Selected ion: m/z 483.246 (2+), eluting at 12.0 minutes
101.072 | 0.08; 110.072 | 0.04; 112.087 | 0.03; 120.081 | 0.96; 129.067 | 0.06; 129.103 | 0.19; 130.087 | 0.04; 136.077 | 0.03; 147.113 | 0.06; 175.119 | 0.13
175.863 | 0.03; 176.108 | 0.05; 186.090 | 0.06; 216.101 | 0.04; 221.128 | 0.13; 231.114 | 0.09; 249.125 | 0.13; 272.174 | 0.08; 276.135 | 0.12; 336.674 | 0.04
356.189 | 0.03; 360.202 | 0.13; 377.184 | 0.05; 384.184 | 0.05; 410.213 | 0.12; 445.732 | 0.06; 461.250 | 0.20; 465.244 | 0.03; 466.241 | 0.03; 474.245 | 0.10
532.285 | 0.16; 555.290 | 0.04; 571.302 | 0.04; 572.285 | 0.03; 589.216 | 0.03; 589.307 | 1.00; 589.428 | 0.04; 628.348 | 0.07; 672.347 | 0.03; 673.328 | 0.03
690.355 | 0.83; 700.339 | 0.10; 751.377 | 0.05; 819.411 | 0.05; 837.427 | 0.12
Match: GAFTGATGQR
Reliability: very high
Theoretical neutral mass: 964.4726 Da
Share of listed intensity explained: 83%
Backbone bonds with an ion: 7 of 9
Peak labels:
a2	101.072
R-NH3 immonium	112.087
F immonium	120.081
b2	129.067
y1	175.119
internal GQ	186.090
internal FT-CO	221.128
internal FT-H2O	231.114
internal FT	249.125
b3	276.135
y7-H2O++	336.674
y3	360.202
b4	377.184
y8-H2O++	410.213
y9-H2O++	445.732
y4	461.250
p-H2O++	474.245
y5	532.285
y6-H2O	571.302
y6-NH3	572.285
y6	589.307
y7-H2O	672.347
y7-NH3	673.328
y7	690.355
y8-H2O	819.411
y8	837.427

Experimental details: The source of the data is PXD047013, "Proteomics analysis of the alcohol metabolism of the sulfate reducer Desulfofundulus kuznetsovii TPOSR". organism=Desulfofundulus sp. TPOSR. The sample: strain: TPOSR (DSM 110707); genome: GCF_011393055.1; material: cells; treatment: lactate (20 mM) as electron donor; time: mid-exponential phase. Proteolysis: trypsin. The instrument was Orbitrap Exploris 480, and the fragmentation method was HCD.